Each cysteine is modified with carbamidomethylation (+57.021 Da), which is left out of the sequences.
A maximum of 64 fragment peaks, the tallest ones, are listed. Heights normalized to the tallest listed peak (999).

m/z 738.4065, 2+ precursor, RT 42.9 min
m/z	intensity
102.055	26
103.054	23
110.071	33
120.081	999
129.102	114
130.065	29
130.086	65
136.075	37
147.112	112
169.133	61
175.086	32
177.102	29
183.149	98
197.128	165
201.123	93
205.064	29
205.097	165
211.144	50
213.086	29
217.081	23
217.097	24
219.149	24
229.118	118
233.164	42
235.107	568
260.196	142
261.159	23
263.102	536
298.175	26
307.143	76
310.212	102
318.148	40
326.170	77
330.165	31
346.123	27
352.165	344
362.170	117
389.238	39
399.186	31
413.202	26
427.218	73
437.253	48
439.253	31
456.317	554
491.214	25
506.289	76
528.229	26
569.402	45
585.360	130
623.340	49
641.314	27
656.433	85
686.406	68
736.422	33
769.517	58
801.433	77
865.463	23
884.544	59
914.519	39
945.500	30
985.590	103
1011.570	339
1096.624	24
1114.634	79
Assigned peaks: 102.06: immonium E, 120.08: immonium F, 129.10: y1-H2O, 130.09: y1-NH3, 147.11: y1, 177.10: a2, 205.10: b2, 298.18: int. TPV, 310.21: int. PVI, 326.17: int. PID, 330.17: int. IDT, 352.17: b3, 389.24: y3, 413.20: int. DTPV, 427.22: int. PIDT, 439.25: int. LPID, 506.29: y9++, 585.36: y5, 623.34: int. PIDTPV, 686.41: y6, 801.43: y7, 914.52: y8, 1011.57: y9
Peptide call: FGFLPIDTPVIEK 0.85
Mods: none
Calculated mass: 1474.8072 Da
Precursor mass error: -5.9 ppm
Intensity explained: 45%
Backbone bonds with an ion: 9 of 12
Source protein: Histidine--tRNA ligase (hisS, A0A1H3BG48)
Position in protein: 39-51
Neutral mass: 1474.798 Da
Residues the ladder does not order: F1-G2, P9-V10, I11-E12

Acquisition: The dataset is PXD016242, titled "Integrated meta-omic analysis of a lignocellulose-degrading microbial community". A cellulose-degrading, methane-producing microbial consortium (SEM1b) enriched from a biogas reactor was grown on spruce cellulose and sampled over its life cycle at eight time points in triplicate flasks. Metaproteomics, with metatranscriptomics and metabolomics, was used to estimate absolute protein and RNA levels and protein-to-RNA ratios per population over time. Experimental condition: organism: SEM1b microbial consortium (Ruminiclostridium thermocellum, Coprothermobacter proteolyticus, Methanothermobacter thermautotrophicus and others); material: cells from culture; medium: spruce cellulose medium; time: 18 h. The digest was prepared with trypsin. Spectra were recorded on Q Exactive using HCD fragmentation.